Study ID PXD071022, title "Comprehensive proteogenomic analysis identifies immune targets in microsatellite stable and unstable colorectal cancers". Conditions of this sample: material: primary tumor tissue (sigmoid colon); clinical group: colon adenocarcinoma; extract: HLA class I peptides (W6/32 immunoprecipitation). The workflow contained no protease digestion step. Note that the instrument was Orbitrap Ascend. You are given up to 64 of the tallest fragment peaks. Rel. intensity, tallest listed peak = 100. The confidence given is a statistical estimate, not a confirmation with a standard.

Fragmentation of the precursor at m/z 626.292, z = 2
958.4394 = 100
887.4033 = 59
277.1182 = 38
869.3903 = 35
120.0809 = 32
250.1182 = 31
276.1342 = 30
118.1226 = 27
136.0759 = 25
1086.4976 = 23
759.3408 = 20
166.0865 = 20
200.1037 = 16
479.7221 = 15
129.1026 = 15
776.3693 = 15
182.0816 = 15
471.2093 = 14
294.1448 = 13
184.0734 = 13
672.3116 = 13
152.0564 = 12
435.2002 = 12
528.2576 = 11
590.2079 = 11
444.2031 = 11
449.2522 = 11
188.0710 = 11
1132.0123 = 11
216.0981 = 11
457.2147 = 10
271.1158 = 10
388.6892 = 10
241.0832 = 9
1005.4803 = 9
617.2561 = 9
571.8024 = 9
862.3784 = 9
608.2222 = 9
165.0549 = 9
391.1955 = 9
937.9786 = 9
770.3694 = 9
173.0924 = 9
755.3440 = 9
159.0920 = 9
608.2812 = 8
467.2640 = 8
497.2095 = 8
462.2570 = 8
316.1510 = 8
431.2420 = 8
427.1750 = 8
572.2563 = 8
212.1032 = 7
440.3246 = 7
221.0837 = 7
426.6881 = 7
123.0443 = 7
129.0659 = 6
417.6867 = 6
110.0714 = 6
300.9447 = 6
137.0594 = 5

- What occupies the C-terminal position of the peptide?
  It is phenylalanine (F).

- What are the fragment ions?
  110.0714 (imm H), 120.0809 (imm F), 136.0759 (imm Y), 166.0865 (y1), 200.1037 (internal QA), 216.0981 (internal SQ), 250.1182 (a2), 276.1342 (y2-H2O), 277.1182 (y2-NH3), 294.1448 (y2), 391.1955 (b3), 435.2002 (b8-H2O^2), 444.2031 (b8^2), 471.2093 (b9-NH3^2), 479.7221 (b9^2), 528.2576 (b4), 672.3116 (b6), 759.3408 (b7), 869.3903 (b8-H2O), 887.4033 (b8), 958.4394 (b9), 1086.4976 (b10)

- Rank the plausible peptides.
  NYIHGSSQAQF
Conf.: 99%